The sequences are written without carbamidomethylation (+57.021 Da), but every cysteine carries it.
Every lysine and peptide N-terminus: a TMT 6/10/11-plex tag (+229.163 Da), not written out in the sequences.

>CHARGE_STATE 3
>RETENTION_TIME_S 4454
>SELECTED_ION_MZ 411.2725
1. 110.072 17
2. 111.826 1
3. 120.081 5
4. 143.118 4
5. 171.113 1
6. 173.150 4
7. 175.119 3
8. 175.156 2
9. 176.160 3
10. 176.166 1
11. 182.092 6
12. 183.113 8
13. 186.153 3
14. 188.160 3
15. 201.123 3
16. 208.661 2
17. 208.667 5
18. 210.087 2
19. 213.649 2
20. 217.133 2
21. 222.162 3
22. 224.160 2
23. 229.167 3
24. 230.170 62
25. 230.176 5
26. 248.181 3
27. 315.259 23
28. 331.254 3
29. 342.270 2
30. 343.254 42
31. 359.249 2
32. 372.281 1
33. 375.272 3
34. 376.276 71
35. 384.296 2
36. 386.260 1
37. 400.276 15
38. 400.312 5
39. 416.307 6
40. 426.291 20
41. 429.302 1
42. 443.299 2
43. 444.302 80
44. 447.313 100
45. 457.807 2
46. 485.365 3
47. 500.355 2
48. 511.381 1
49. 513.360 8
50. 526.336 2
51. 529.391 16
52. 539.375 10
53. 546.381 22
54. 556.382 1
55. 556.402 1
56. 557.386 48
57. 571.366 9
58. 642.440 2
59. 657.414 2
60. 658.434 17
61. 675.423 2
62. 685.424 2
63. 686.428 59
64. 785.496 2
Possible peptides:
1. ITLEVAK | 0.99
Modifications: only the fixed ones
Formula: C51[13C]8H104N10[15N]2O15
Precursor error: +0.3 ppm
Cleavages seen: 6 of 6
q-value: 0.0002
From protein: V-type proton ATPase catalytic subunit A (ATP6V1A, P38606)
Organism: Homo sapiens
Order not shown by the fragments: none
Ion assignments:
- 447.313: y2
- 444.302: b2
- 376.276: y1
- 230.170: cleaved tag
- 686.428: b4
- 557.386: b3
- 343.254: b1
- 315.259: a1
- 546.381: y3
- 426.291: b2-H2O
- 658.434: a4
- 529.391: a3
- 539.375: b3-H2O
- 416.307: a2
- 143.118: int(VA-CO)
- 657.414: y4-H2O
- 675.423: y4
- 785.496: b5
- 359.249: y1-NH3
- 224.160: y2++
- 429.302: y2-H2O
- 171.113: int(VA)

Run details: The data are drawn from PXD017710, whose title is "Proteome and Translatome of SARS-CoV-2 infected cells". Source species: Homo sapiens. Sample conditions: run type: fraction series; material: cells; fraction: 6. The proteins had been digested by trypsin. Fragmentation: HCD; instrument: Q Exactive HF.